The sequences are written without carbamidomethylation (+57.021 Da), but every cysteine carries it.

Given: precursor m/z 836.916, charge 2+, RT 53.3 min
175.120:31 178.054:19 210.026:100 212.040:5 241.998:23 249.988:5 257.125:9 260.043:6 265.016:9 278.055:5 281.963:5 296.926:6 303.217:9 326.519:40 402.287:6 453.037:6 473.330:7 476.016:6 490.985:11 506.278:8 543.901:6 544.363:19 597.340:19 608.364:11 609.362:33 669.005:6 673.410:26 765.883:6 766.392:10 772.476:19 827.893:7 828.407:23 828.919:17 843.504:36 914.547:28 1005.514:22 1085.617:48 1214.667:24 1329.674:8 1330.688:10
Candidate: AANSDEGNAAVEAAVKR
P(correct): 0.99
Modified residues: none
Chemical formula: C67H113N23O27
Intensity explained: 47%
Cleavages seen: 14 of 16
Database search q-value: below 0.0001
Observed mass: 1671.817 Da
Residues whose order the peaks leave open: G7-N8
What each peak is:
  175.120 y1
  257.125 b3
  303.217 y2
  402.287 y3
  473.330 y4
  506.278 y10-NH3++
  544.363 y5
  673.410 y6
  765.883 y15++
  766.392 y15++ isotope
  772.476 y7
  828.407 p-NH3++
  843.504 y8
  914.547 y9
  1085.617 y11
  1214.667 y12
  1329.674 y13
  1330.688 y13 isotope

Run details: For digestion, trypsin was used. Instrument for these spectra: Q Exactive.